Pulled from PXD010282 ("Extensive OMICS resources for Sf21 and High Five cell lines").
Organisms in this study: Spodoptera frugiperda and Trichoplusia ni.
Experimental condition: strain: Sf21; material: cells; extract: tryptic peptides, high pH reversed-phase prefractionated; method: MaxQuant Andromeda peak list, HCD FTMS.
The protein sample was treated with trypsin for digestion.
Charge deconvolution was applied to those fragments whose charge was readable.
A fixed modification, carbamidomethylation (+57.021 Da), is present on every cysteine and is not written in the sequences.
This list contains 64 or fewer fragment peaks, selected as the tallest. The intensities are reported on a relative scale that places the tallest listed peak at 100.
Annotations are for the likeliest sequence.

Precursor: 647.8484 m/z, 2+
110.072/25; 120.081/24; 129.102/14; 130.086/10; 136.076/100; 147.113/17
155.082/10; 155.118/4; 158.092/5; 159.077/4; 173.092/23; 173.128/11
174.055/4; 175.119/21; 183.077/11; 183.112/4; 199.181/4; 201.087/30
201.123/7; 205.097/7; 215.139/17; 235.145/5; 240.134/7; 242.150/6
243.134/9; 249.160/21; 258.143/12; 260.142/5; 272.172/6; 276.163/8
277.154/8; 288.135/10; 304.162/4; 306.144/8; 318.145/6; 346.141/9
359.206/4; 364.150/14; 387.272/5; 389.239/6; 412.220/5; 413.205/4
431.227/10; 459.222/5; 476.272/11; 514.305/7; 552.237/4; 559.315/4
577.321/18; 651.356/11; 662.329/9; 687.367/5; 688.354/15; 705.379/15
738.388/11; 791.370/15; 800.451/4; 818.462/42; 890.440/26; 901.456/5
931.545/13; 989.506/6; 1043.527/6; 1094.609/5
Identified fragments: 147.113 [y1 +K] | 389.239 [y3 +LE] | 476.272 [y4 +S] | 577.321 [y5 +T] | 705.379 [y6 +Q] | 818.462 [y7 +L] | 931.545 [y8 +I] | 1094.609 [y9 +Y] | 201.087 [b2 +EA] | 364.150 [b3 +Y] | 129.102 [y1-H2O] | 130.086 [y1-NH3] | 258.143 [y2-H2O] | 687.367 [y6-H2O] | 688.354 [y6-NH3] | 800.451 [y7-H2O] | 183.077 [b2-H2O] | 346.141 [b3-H2O] | 459.222 [b4-H2O] | 173.092 [a2] | 173.128 [SL-CO internal] | 183.112 [SL-H2O internal] | 201.123 [SL internal] | 215.139 [LE-CO internal] | 242.150 [LQ internal] | 243.134 [LE internal] | 249.160 [YI-CO internal] | 277.154 [YI internal] | 136.076 [Imm-Y]
Peptide call: EAYILQTSLEK
P(correct): 0.99
PTMs: none | Precursor mass error: +0.5 ppm | Matched intensity: 61% | Bonds covered: 8 of 10 | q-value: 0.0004 | Measured neutral mass: 1293.682 Da | Stretches of unproven order: E1-A2, L9-E10